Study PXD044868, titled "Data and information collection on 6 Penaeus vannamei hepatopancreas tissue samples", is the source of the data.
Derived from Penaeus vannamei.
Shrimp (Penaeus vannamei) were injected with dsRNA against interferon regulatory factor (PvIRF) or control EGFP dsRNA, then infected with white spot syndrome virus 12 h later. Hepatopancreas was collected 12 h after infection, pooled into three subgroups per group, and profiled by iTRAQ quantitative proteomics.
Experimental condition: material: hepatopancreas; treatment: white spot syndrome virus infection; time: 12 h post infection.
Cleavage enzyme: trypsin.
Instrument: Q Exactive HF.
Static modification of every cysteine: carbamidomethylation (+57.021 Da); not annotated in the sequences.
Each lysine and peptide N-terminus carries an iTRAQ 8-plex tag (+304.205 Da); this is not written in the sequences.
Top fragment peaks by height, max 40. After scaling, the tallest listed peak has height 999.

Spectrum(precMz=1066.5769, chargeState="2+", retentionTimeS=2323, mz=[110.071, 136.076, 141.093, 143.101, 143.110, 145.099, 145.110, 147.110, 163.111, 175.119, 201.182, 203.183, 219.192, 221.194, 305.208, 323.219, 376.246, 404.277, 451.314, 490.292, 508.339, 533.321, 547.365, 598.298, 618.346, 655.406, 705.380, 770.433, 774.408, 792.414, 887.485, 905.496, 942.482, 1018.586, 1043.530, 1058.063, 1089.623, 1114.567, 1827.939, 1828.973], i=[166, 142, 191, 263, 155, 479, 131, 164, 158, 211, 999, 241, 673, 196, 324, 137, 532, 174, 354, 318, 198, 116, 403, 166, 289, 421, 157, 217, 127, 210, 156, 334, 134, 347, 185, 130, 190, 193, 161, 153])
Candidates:
1) ANQSSLLATGDDFGK: 0.99
Monoisotopic mass: 2131.1371 Da
Mass error: +1.0 ppm
Explained intensity: 44%
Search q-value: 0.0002
Peak identities: 376.246 -> b1, 451.314 -> y1, 490.292 -> b2, 508.339 -> y2, 618.346 -> b3, 655.406 -> y3, 705.380 -> b4, 770.433 -> y4, 774.408 -> b5-H2O, 792.414 -> b5, 887.485 -> b6-H2O, 905.496 -> b6, 942.482 -> y6, 1018.586 -> b7, 1043.530 -> y7, 1058.063 -> precursor-NH3++, 1089.623 -> b8, 1114.567 -> y8